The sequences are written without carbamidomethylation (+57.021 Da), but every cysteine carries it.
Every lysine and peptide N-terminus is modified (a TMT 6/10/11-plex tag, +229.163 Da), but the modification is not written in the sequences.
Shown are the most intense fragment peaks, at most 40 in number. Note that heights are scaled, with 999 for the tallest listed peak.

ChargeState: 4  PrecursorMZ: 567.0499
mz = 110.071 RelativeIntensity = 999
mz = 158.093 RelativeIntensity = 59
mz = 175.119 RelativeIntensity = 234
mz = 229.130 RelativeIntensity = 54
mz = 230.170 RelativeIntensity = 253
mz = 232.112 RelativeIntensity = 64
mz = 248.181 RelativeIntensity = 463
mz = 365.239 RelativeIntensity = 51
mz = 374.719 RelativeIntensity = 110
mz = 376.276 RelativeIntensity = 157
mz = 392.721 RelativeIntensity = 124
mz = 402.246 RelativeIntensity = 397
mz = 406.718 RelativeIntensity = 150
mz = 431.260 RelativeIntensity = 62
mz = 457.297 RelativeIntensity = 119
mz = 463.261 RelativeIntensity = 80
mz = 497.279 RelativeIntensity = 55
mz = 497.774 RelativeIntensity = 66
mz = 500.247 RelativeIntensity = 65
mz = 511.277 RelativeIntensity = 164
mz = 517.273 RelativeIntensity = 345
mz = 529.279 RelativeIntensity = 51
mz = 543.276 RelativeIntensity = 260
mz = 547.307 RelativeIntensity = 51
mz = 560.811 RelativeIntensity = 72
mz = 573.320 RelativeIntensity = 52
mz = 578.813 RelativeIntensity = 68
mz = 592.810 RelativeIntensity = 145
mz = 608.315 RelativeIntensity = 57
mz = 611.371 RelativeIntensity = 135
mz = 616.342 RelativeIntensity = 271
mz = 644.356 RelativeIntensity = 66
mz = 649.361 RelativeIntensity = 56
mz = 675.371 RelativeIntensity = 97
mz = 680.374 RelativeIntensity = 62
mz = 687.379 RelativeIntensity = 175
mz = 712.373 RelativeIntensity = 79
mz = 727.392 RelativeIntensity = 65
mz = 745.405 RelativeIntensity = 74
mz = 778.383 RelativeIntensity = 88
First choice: INM(ox)AHLCVIGSHAVN(deam)GVAR, very strong, 99%
Modified residues: oxidation on M3 and deamidation on N15
Molecular formula: C93[13C]4H162N29[15N]O28S2
Share of listed intensity explained: 65%
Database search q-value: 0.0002
Observed mass: 2264.170 Da
Order not fixed by the main ion series: I1-N2, M3-A4, I9-H12, G16-A18
Assigned peaks: y_1 at 175.119 | y_4 at 402.246 | y_5 at 517.273 | y_6 at 616.342 | y_7 at 687.379 | b_2 at 457.297 | b_4 at 675.371 | b_5²⁺ at 406.718 | b_6²⁺ at 463.261 | b_7²⁺ at 543.276 | b_8²⁺ at 592.810 | y_1-NH3 at 158.093 | y_2-NH3 at 229.130 | y_5-NH3 at 500.247 | b_4-CH4SO at 611.371 | b_11-H2O²⁺ at 712.373 | imm(H) at 110.071 | cleaved tag at 230.170

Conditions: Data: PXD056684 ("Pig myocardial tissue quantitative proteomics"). The origin of the sample is Sus scrofa domesticus. Experimental condition: strain: Large White; material: myocardial tissue. The protein sample was treated with trypsin for digestion. Spectra from Orbitrap Fusion, fragmentation method HCD.